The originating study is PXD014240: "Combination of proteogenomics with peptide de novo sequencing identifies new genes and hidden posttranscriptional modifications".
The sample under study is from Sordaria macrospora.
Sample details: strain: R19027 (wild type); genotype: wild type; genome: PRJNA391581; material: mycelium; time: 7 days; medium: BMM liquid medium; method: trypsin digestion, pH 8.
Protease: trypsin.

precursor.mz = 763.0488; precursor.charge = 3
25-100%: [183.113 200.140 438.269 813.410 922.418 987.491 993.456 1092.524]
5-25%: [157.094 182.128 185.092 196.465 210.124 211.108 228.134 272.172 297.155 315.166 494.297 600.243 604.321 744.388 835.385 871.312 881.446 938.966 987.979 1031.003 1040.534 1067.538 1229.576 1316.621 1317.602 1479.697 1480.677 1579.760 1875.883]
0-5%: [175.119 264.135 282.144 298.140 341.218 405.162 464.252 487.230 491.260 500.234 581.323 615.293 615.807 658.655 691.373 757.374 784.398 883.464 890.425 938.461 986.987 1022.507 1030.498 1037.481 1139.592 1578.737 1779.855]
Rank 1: QVSPPSIVYSHVASAC(cam)GFQPR 0.99
Calculated monoisotopic mass: 2286.1215 Da; Share of listed intensity explained: 55%; Cleavages seen: 14 of 20; Neutral mass: 2286.125 Da
Fragment ions: y9 (993.456), a2 (200.140), y8 (922.418), y10 (1092.524), y11 (1229.576), b2 (228.134), y12 (1316.621), b3-H2O (297.155), b2-H2O (210.124), y7 (835.385), y13 (1479.697), y5 (604.321), b3 (315.166), b10-H2O (1040.534), int. SP (185.092), b2-NH3 (211.108), y2 (272.172), int. PPSIV (494.297), int. SPP-H2O (264.135), b3-NH3 (298.140), y14 (1578.737), y1 (175.119), y19++ (1030.498), int. SPP (282.144), y17++ (938.461), y18++ (986.987), int. VYSH (487.230), b7-H2O (691.373), parent-NH3+++ (757.374), b5-H2O (491.260), y11++ (615.293)